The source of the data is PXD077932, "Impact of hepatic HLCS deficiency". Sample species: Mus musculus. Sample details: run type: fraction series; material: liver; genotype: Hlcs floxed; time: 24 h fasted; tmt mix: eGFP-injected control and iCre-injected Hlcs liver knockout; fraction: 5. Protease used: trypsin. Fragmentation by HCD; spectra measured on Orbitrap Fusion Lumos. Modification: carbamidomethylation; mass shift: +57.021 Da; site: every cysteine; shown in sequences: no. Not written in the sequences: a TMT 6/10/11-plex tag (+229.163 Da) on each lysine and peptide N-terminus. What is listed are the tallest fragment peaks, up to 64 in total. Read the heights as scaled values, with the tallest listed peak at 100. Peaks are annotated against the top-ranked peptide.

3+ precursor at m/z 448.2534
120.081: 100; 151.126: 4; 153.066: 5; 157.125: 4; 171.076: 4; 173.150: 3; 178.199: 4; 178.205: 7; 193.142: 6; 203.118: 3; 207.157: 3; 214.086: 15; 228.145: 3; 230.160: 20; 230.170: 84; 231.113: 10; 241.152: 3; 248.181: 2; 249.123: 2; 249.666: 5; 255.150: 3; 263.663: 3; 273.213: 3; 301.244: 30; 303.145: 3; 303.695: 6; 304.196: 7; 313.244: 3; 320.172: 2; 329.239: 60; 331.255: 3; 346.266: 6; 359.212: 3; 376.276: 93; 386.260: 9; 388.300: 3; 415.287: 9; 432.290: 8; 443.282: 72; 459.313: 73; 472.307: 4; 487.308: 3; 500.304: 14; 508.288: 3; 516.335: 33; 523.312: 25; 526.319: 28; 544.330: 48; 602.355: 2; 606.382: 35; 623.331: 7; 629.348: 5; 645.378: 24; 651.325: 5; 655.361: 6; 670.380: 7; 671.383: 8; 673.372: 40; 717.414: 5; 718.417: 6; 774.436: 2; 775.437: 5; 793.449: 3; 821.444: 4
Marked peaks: 120.081 (immonium F); 230.170 (tag ion); 301.244 (a1); 329.239 (b1); 376.276 (y1); 415.287 (a2); 443.282 (b2); 459.313 (y2-CH4SO); 516.335 (a3); 523.312 (y2); 526.319 (b3-H2O); 544.330 (b3); 606.382 (y3-CH4SO); 645.378 (a4); 655.361 (b4-H2O); 670.380 (y3); 673.372 (b4)
First choice: VNTEFM[Oxidation]K - secure, 99%
Modified residues: oxidation on M6 | Formula: C54[13C]8H101N11[15N]2O17S | Theoretical neutral mass: 1341.7368 Da | Share of listed intensity explained: 76% | Cleavages seen: 6 of 6 | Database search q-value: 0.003 | Order not shown by the fragments: none